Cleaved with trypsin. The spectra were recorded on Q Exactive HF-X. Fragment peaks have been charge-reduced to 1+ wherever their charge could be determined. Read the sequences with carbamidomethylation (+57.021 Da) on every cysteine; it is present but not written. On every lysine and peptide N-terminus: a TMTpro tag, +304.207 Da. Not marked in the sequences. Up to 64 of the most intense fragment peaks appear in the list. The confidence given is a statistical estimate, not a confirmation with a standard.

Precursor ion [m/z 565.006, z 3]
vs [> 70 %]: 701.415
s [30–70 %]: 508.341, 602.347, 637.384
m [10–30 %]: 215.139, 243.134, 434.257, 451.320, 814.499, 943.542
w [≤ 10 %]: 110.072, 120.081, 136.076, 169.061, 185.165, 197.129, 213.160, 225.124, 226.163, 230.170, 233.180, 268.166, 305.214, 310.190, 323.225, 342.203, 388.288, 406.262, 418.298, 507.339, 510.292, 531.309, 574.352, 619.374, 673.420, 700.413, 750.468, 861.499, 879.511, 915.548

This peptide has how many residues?
It has 10 residues.

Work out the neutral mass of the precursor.
Subtract 1.00728 from the m/z and multiply the result by 3: 1691.996 Da.

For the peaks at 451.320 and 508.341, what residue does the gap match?
It works out to 57.021, which fits glycine (G) (residue mass 57.021).

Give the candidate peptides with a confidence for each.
{"EPAVLELEGK": "near certain, 99%"}

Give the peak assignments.
185.165 int(VL-CO); 213.160 int(VL); 215.139 int(LE-CO); 225.124 int(LE-H2O); 226.163 y1(2+); 243.134 int(LE); 268.166 int(PAV); 305.214 intact tag; 310.190 y3-H2O(2+); 342.203 int(VLE); 406.262 a1; 434.257 b1; 451.320 y1; 508.341 y2; 510.292 int(PAVLE); 531.309 b2; 574.352 a3; 602.347 b3; 619.374 y3-H2O; 637.384 y3; 673.420 a4; 701.415 b4; 750.468 y4; 814.499 b5; 861.499 y5-H2O; 879.511 y5; 915.548 a6; 943.542 b6